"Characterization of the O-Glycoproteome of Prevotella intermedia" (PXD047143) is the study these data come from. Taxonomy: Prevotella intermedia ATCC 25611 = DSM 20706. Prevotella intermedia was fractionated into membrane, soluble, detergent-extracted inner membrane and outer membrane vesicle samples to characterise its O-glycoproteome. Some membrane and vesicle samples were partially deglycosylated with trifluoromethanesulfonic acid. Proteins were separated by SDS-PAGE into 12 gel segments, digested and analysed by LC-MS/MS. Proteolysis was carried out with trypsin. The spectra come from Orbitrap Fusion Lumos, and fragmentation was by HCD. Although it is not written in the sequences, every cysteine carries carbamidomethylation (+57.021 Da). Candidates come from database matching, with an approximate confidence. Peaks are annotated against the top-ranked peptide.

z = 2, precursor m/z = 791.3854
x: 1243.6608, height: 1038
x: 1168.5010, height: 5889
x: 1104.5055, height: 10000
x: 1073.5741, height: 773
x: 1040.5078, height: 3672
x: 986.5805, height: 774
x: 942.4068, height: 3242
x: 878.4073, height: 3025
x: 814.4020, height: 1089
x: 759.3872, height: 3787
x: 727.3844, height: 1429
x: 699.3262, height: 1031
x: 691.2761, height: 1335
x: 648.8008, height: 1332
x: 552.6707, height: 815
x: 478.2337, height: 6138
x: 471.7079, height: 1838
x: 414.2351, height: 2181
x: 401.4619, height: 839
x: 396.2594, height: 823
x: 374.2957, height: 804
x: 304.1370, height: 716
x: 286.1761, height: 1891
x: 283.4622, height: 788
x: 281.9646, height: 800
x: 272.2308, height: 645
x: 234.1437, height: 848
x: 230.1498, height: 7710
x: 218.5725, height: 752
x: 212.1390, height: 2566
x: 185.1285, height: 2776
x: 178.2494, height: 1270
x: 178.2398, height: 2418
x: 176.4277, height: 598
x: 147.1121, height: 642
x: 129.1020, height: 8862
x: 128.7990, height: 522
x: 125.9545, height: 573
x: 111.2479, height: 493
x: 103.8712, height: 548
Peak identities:
147.1121,y1
234.1437,y2
478.2337,y4
942.4068,y8
471.7079,y8²⁺
1168.5010,y10
648.8008,y11²⁺
699.3262,y12²⁺
185.1285,b2
286.1761,b3
129.1020,y1-H2O
414.2351,y4-CH4SO
878.4073,y8-CH4SO
1104.5055,y10-CH4SO
396.2594,b4-H2O
759.3872,parent-CH4SO²⁺
691.2761,internal PEPM(+15.99)GY
ID: IATKPEPM(+15.99)GYPM(+15.99)SK (prob. 99%)
Elemental formula: C69H112N16O22S2 | Error: -1.0 ppm | Share of listed intensity explained: 64% | Cleavages seen: 7 of 13 | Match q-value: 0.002 | Neutral mass: 1580.756 Da | Residues the ladder does not order: I1-A2, P5-E6, P7-Y10, P11-M12